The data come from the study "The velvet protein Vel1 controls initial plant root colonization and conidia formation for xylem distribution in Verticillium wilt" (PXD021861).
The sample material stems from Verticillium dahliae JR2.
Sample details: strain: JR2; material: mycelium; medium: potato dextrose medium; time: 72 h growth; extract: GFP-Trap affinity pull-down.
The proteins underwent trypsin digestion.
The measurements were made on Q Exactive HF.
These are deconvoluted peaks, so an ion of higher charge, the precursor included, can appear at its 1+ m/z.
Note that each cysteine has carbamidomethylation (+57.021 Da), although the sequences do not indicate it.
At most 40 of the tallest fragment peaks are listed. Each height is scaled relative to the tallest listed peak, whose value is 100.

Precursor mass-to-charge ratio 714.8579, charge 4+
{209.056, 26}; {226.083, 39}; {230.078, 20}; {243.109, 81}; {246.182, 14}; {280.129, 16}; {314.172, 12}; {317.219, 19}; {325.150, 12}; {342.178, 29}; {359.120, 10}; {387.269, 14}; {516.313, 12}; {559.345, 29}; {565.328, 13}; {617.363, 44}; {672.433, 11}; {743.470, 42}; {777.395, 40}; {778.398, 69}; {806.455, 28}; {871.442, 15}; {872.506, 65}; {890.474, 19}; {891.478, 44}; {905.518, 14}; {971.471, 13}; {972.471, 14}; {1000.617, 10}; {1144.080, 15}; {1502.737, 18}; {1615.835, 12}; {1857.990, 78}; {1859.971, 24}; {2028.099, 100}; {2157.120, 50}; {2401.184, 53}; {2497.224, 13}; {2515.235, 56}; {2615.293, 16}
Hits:
#1 NQVNDEEGLGGKIEDEEKEAILEAVK	secure, 99%
Mods: none
Calculated mass: 2855.4036 Da
Mass error: -0.4 ppm
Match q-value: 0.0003
Protein match: Endoplasmic reticulum chaperone BiP (BJF96_g2761, A0AA44WLV1)
Position in protein: 585-610
Organism: Verticillium dahliae
Order taken from the database: N1-Q2, D5-E6, G8-L9, G10-K12, E14-E16, L22-E23, V25-K26
Interpreted peaks:
{209.056, 26} = unknown; {226.083, 39} = b2-NH3; {230.078, 20} = ND internal; {243.109, 81} = b2; {246.182, 14} = y2; {280.129, 16} = unknown; {314.172, 12} = EAI internal; {317.219, 19} = y3; {325.150, 12} = b3-NH3; {342.178, 29} = b3; {359.120, 10} = NDE internal; {387.269, 14} = unknown; {516.313, 12} = unknown; {559.345, 29} = y5; {565.328, 13} = y10++; {617.363, 44} = unknown; {672.433, 11} = y6; {743.470, 42} = y7; {777.395, 40} = unknown; {778.398, 69} = unknown; {806.455, 28} = unknown; {871.442, 15} = unknown; {872.506, 65} = y8; {890.474, 19} = unknown; {891.478, 44} = unknown; {905.518, 14} = unknown; {971.471, 13} = unknown; {972.471, 14} = unknown; {1000.617, 10} = y9; {1144.080, 15} = unknown; {1502.737, 18} = y13; {1615.835, 12} = y14; {1857.990, 78} = y17; {1859.971, 24} = unknown; {2028.099, 100} = y19; {2157.120, 50} = y20; {2401.184, 53} = y22; {2497.224, 13} = y23-H2O; {2515.235, 56} = y23; {2615.293, 16} = unknown